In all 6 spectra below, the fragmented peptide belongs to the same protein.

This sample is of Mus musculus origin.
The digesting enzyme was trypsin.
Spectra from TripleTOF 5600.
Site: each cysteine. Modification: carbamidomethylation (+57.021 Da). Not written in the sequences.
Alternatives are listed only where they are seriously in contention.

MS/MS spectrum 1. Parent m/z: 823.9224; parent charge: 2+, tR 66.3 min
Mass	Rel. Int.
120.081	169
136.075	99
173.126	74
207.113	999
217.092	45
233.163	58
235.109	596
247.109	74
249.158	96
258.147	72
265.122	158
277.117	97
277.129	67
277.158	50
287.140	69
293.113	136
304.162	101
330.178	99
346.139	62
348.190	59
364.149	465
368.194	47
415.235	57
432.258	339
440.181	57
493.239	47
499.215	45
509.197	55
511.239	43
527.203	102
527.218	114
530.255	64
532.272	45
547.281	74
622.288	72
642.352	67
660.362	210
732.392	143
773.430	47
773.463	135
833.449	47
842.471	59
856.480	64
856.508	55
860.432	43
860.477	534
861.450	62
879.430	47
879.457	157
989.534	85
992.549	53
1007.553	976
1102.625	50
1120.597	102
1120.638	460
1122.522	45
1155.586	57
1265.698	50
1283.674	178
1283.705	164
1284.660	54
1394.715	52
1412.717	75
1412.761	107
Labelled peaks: 432.258 y3 | 547.281 y4 | 660.362 y5 | 773.463 y6 | 860.477 y7 | 1007.553 y8 | 1120.638 y9 | 1283.705 y10 | 642.352 y10 2+ | 1412.761 y11 | 235.109 b2 | 364.149 b3 | 527.218 b4 | 258.147 y2-H2O | 415.235 y3-NH3 | 530.255 y4-NH3 | 842.471 y7-H2O | 989.534 y8-H2O | 1102.625 y9-H2O | 1265.698 y10-H2O | 1394.715 y11-H2O | 346.139 b3-H2O | 509.197 b4-H2O | 622.288 b5-H2O | 207.113 a2 | 249.158 internal-YL-CO | 277.117 internal-FE | 277.158 internal-YL | 293.113 internal-EY | 348.190 internal-LFS | 440.181 internal-FEY | 120.081 imm(F) | 136.075 imm(Y)
Plausible peptides:
* SFEYLFSLIDREK (99%)

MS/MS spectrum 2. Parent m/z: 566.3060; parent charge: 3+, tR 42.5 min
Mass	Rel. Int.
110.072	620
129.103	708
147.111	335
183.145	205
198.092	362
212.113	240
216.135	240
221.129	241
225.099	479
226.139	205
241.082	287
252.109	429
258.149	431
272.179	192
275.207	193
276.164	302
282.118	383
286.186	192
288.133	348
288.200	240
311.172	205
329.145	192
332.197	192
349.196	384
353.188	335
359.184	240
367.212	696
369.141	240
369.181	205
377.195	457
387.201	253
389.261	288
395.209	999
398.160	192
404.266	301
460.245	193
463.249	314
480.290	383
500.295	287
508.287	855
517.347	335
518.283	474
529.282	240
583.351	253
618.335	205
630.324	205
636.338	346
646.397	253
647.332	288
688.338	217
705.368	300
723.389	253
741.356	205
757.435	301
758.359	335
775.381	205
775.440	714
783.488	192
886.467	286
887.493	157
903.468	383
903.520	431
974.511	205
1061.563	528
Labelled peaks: 147.111 y1 | 404.266 y3 | 517.347 y4 | 646.397 y5 | 775.440 y6 | 974.511 y8 | 1061.563 y9 | 225.099 b2 | 282.118 b3 | 395.209 b4 | 508.287 b5 | 636.338 b6 | 723.389 b7 | 647.332 b12 2+ | 129.103 y1-H2O | 286.186 y2-NH3 | 757.435 y6-H2O | 886.467 y7-NH3 | 377.195 b4-H2O | 618.335 b6-H2O | 705.368 b7-H2O | 353.188 b7-H2O 2+ | 367.212 a4 | 329.145 internal-AQE | 110.072 imm(H)
Plausible peptides:
* HSGLLQSAQEELTRK (99%)

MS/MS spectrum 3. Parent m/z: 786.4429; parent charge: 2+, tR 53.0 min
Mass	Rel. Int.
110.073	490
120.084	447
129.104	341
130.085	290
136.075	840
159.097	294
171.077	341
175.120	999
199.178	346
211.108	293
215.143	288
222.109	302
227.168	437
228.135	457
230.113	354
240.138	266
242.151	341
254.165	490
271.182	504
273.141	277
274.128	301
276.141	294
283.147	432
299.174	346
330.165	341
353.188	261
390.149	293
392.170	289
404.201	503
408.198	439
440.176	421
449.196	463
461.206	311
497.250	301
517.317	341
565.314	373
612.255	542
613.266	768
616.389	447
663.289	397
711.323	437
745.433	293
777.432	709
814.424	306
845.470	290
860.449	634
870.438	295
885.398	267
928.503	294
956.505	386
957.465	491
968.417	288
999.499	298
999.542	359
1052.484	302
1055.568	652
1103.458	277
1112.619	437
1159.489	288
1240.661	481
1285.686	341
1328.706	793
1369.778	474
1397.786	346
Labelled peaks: 175.120 y1 | 517.317 y4 | 616.389 y5 | 745.433 y6 | 860.449 y7 | 565.314 y9 2+ | 956.505 b8 | 1055.568 b9 | 1397.786 b12 | 271.182 y2-NH3 | 1112.619 y9-NH3 | 1240.661 y10-H2O | 1328.706 y11-NH3 | 199.178 a2 | 1369.778 a12 | 777.432 precursor-H2O 2+ | 330.165 internal-LSE
Plausible peptides:
* LLSELRDEVQTLR (99%)

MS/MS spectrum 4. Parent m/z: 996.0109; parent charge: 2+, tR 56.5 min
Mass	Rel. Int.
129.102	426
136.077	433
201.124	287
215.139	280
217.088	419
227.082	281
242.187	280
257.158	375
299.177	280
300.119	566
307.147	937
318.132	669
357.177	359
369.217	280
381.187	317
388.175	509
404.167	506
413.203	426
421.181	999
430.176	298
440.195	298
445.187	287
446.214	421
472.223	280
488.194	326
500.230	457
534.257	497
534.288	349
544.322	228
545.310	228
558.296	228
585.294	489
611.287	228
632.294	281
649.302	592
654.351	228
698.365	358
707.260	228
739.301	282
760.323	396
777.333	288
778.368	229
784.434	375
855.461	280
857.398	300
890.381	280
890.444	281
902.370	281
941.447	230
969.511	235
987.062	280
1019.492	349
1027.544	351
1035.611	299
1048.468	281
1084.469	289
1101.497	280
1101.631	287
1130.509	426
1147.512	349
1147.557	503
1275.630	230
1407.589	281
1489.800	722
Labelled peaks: 307.147 y2 | 421.181 y3 | 649.302 y5 | 890.444 y7 | 1019.492 y8 | 1147.557 y9 | 1275.630 y10 | 1489.800 y12 | 217.088 b2 | 318.132 b3 | 129.102 y1-H2O | 404.167 y3-NH3 | 760.323 y6-NH3 | 1130.509 y9-NH3 | 300.119 b3-H2O | 413.203 b4-H2O | 585.294 b6-H2O | 698.365 b7-H2O | 357.177 internal-LQD
Plausible peptides:
* SETIATLKQELQDINCK (99%)

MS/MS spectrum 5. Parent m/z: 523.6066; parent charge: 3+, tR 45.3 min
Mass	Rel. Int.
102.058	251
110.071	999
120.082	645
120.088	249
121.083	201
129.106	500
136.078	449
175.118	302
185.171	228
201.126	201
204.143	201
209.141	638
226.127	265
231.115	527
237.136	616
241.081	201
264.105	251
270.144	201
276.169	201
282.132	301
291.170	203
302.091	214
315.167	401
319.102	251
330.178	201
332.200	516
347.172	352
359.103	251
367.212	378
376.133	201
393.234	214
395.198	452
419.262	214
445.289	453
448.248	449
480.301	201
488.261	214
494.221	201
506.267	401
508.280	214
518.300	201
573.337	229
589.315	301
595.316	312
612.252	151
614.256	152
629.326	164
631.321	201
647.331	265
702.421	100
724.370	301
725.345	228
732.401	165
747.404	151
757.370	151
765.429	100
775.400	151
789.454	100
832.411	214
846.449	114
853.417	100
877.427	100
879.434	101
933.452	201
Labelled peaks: 175.118 y1 | 276.169 y2 | 518.300 y4 | 647.331 y5 | 775.400 y6 | 933.452 y8 | 395.198 b4 | 508.280 b5 | 629.326 y5-H2O | 315.167 y5-H2O 2+ | 757.370 y6-H2O | 264.105 b3-H2O | 110.071 imm(H)
Plausible peptides:
* HSGLLQSAQEELTR (99%)

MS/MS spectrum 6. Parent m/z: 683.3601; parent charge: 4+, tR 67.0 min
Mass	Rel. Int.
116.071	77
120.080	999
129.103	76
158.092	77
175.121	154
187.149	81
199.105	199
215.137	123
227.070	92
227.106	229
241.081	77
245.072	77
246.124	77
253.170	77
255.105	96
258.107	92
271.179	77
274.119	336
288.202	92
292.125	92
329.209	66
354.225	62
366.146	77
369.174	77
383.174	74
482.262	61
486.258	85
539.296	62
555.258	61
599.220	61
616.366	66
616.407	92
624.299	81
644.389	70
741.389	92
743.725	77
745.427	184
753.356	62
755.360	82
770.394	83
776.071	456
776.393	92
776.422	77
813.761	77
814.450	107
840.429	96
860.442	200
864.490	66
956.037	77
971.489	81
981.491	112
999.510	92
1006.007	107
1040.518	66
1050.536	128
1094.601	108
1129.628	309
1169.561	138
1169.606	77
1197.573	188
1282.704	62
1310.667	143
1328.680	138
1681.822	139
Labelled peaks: 175.121 y1 | 288.202 y2 | 616.366 y5 | 745.427 y6 | 860.442 y7 | 1129.628 y9 | 864.490 y14 2+ | 1050.536 y17 2+ | 743.725 y18 3+ | 776.071 y19 3+ | 813.761 y20 3+ | 292.125 b3 | 158.092 y1-NH3 | 271.179 y2-NH3 | 999.510 y8-NH3 | 1328.680 y11-NH3 | 274.119 b3-H2O | 215.137 internal-TL | 258.107 internal-EQ | 120.080 imm(F)
Plausible peptides:
* GSFLPEEQDRLLSELRDEVQTLR (99%)

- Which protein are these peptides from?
  Kinesin-like protein KIF15 (Kif15, Q6P9L6).

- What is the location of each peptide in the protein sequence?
  SFEYLFSLIDREK (139-151), GSFLPEEQDRLLSELRDEVQTLR (479-501), LLSELRDEVQTLR (489-501), SETIATLKQELQDINCK (1002-1018), HSGLLQSAQEELTR (1082-1095), HSGLLQSAQEELTRK (1082-1096).

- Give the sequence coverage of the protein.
  68 of 1387 amino acid residues (5%).